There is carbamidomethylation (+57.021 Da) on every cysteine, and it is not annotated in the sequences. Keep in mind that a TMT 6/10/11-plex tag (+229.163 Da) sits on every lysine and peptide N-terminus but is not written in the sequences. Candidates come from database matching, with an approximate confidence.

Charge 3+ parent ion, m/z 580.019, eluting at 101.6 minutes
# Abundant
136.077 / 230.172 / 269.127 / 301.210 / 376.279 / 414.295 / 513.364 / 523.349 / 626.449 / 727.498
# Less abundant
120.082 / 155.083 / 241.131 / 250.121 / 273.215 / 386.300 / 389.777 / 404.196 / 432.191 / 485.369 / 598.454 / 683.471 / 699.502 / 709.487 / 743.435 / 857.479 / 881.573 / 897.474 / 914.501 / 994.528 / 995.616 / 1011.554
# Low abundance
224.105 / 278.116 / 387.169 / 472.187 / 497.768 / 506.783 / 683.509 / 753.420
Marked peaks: y1 376.279 | y2 523.349 | y4 743.435 | y5 857.479 | y6 914.501 | y7 1011.554 | b1 301.210 | b2 414.295 | b3 513.364 | b4 626.449 | b5 727.498 | b7 881.573 | b8 995.616 | y6-17 897.474 | y7-17 994.528 | y7-17^2 497.768 | b5-18 709.487 | a1 273.215 | a2 386.300 | a3 485.369 | a4 598.454 | a5 699.502 | internal PG 155.083 | internal NY-28 250.121 | internal PGN 269.127 | internal NY 278.116 | internal PGNY 432.191 | imm. F 120.082 | imm. Y 136.077 | tag ion 230.172
Best match: AIVLTPGNYGFK (prob. 99%)
Calculated mass: 1737.0231 Da; Intensity explained: 92%; Cleavages seen: 10 of 11; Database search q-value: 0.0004; Observed mass: 1737.035 Da; Order not shown by the fragments: Y9-G10

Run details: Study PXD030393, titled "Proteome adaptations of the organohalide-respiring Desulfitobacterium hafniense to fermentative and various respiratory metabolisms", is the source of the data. The sample is from Desulfitobacterium hafniense DCB-2. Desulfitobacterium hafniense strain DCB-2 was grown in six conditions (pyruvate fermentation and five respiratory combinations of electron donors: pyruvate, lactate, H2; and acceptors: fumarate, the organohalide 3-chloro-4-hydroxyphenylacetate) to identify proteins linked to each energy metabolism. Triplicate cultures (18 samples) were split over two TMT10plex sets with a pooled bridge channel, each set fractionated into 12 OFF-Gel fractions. The proteins had been digested by trypsin. Fragmentation by HCD; spectra measured on Orbitrap Fusion Lumos.